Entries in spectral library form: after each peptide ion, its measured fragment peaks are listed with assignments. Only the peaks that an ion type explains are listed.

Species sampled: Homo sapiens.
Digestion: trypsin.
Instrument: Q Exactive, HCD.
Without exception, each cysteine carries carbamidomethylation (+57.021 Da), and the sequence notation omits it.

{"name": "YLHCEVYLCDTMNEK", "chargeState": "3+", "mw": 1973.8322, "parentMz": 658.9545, "peakList": [[136.076,999,"imm(Y)"],[147.113,131,"y1"],[244.093,67,"internal-NE"],[249.159,147,"a2"],[251.149,55,"internal-LH"],[258.145,169,"y2-H2O"],[274.121,64,"internal-LC"],[276.064,128,"internal-CD"],[276.155,128,"y2"],[277.155,60,"b2"],[290.080,66,"internal-CE"],[298.096,130,"internal-HC"],[359.101,92,"internal-CDT-H2O"],[373.171,161,"y3-NH3"],[377.112,172,"internal-CDT"],[389.148,102,"internal-CEV"],[390.198,264,"y3"],[414.213,249,"b3"],[427.138,102,"internal-HCE"],[521.238,160,"y4"],[526.206,123,"internal-HCEV"],[540.224,61,"internal-LHCE"],[574.247,92,"b4"],[622.289,256,"y5"],[675.296,61,"a5"],[703.289,354,"b5"],[737.316,296,"y6"],[774.363,130,"a6"],[802.357,490,"b6"],[880.319,59,"y7-NH3"],[897.344,336,"y7"],[937.421,56,"a7"],[965.417,187,"b7"],[1010.424,96,"y8"]]}
Certainty: 99%

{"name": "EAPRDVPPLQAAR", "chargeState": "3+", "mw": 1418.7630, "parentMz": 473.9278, "peakList": [[101.071,268,"imm(Q)"],[102.055,172,"a1"],[158.092,220,"y1-NH3"],[175.119,999,"y1"],[317.192,165,"y3"],[376.724,167,"y7++"],[383.198,243,"b7++"],[428.222,173,"y4-NH3"],[445.251,648,"y4"],[551.257,485,"b5-H2O"],[558.337,296,"y5"],[569.261,697,"b5"],[640.344,235,"a6"],[650.326,433,"b6-H2O"],[655.392,748,"y6"],[668.341,500,"b6"]]}
Certainty: 99%